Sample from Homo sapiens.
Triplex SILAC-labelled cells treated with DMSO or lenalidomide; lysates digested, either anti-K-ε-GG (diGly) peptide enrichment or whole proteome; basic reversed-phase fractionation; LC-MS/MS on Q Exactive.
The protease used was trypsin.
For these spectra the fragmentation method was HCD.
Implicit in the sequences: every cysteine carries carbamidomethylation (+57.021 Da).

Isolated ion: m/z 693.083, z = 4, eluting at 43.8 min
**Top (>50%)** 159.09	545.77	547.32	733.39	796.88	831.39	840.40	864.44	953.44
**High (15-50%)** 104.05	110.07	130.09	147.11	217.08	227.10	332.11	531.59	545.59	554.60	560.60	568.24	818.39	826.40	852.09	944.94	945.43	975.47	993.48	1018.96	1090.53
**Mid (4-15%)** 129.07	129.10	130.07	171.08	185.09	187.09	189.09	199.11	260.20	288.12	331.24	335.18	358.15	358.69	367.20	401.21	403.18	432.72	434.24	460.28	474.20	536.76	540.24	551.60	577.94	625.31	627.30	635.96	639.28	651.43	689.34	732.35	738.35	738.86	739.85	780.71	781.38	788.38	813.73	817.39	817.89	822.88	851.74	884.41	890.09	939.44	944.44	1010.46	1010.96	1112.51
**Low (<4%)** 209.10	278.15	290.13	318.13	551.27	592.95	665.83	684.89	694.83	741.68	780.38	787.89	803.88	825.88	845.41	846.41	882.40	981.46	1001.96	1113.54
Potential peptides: {"TDDVHAKDNTRPGANSPEMWSEAIK": "99%"}
Theoretical neutral mass: 2768.2824 Da | Bond coverage: 19 of 24 | Protein: ATP-dependent RNA helicase DDX1 (DDX1, Q92499) | Taxon: Homo sapiens | Residues whose order the peaks leave open: K7-D8, N9-R11, P12-A14
Peaks accounted for: {"104.05": "M immonium", "110.07": "H immonium", "129.07": "internal GA", "129.10": "y1-H2O", "130.09": "y1-NH3", "147.11": "y1", "159.09": "W immonium", "185.09": "internal SP", "189.09": "a2", "199.11": "internal PE-CO", "209.10": "internal HA", "217.08": "b2", "227.10": "internal PE", "260.20": "y2", "288.12": "internal SEA", "290.13": "internal MW-CO", "318.13": "internal MW", "331.24": "y3", "332.11": "b3", "358.15": "internal PEM", "358.69": "y6-NH3 2+", "367.20": "y6 2+", "401.21": "internal SEAI", "432.72": "y7 2+", "460.28": "y4", "474.20": "internal WSEA", "531.59": "b15 3+", "536.76": "y9-H2O 2+", "540.24": "b10-H2O 2+", "545.77": "y9 2+", "547.32": "y5", "560.60": "b16 3+", "568.24": "b5", "592.95": "b17 3+", "627.30": "b11 2+", "635.96": "b18 3+", "639.28": "b6", "733.39": "y6", "739.85": "b14 2+", "741.68": "b20 3+", "780.38": "y21 3+", "796.88": "b15 2+", "831.39": "b16-H2O 2+", "840.40": "b16 2+", "851.74": "y23 3+", "864.44": "y7", "882.40": "b8", "890.09": "y24 3+", "944.44": "b18-H2O 2+", "944.94": "b18-NH3 2+", "953.44": "b18 2+", "975.47": "y8-H2O", "993.48": "y8", "1010.46": "b19-NH3 2+", "1010.96": "b19-NH3 2+ iso1", "1018.96": "b19 2+", "1090.53": "y9"}